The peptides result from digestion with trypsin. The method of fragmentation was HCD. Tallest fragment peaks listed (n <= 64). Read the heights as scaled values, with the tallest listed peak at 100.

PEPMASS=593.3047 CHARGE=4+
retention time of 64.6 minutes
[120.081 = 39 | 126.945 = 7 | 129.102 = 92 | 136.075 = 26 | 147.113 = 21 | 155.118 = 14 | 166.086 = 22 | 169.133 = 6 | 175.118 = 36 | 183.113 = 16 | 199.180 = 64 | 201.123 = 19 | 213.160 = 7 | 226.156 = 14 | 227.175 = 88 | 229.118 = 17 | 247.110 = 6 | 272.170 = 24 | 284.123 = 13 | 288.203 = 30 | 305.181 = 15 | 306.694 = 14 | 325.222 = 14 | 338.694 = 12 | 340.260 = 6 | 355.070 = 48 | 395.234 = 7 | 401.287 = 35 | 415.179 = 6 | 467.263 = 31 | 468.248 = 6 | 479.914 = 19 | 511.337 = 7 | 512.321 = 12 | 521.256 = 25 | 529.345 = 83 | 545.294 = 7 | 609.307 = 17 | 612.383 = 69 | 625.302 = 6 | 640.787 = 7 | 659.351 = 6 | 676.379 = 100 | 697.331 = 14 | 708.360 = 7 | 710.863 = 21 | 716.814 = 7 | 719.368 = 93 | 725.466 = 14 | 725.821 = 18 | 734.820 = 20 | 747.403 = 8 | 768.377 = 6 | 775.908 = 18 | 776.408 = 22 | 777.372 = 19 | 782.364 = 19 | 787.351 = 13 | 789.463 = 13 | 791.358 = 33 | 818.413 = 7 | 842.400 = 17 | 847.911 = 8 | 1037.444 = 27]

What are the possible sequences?
LDDAKEDSYKDSTLIM[+15.9949]QLLR
How sure: 99%

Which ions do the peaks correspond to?
136.08: Imm-Y; 175.12: y1; 201.12: a2; 229.12: b2; 288.20: y2; 306.69: y5-CH4SO++; 338.69: y5++; 395.23: y6++; 401.29: y3; 415.18: b4; 511.34: y4-H2O; 512.32: y4-NH3; 529.35: y4; 612.38: y5-CH4SO; 640.79: b11++; 659.35: y5-NH3; 676.38: y5; 725.47: y6-CH4SO; 725.82: b13-H2O++; 734.82: b13++; 782.36: b14-H2O++; 787.35: b7; 789.46: y6; 791.36: b14++; 847.91: b15++; 1037.44: b9

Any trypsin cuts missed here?
Yes, 2; the enzyme did not cut after K5 and K10.